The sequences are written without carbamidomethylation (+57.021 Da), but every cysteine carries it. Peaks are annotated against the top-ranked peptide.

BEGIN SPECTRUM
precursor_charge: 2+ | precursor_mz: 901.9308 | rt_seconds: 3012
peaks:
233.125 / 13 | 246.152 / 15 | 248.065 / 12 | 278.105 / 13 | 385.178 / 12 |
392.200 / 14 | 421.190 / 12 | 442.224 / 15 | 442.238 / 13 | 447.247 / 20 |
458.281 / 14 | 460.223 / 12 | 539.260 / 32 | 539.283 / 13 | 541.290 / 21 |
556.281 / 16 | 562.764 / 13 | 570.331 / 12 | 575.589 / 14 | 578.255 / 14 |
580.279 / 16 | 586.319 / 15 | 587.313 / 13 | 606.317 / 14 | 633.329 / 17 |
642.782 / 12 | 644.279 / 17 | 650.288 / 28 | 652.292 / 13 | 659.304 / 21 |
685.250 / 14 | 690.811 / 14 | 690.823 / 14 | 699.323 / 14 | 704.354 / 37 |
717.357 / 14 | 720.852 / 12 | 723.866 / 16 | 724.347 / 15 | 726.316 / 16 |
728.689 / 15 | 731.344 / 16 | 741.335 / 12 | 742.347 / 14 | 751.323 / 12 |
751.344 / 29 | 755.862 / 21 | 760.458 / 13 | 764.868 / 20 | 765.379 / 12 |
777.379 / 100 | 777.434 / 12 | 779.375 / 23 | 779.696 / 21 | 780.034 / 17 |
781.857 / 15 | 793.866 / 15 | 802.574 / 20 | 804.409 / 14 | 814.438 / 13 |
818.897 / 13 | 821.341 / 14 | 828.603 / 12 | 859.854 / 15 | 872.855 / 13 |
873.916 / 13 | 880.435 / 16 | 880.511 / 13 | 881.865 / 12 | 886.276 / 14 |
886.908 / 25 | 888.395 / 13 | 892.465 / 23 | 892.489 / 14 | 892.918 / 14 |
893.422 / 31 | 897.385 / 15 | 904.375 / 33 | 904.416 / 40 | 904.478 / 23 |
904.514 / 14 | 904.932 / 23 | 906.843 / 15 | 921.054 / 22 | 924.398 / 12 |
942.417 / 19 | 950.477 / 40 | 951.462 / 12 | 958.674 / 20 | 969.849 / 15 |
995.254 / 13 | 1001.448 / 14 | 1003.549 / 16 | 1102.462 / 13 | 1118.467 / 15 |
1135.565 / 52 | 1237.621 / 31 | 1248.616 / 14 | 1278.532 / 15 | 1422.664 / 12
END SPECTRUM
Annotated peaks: y(2) +AR 246.152, y(6) 704.354, y(8) +FV 950.477, y(10) +GQ 1135.565, y(13)++ +GFT 720.852, y(13)-H2O 1422.664, y(14)-NH3++ 755.862, b(7)-H2O 650.288, parent-H2O++ 892.918, parent-NH3++ 893.422
Hits:
* FGASGFTGQFVTEEVAR (prob. 0.60)

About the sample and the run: Recorded for this sample: organism: Macaca fascicularis; material: sperm. Enzymatic digestion was performed using trypsin. Tandem mass spectra were obtained on timsTOF Pro.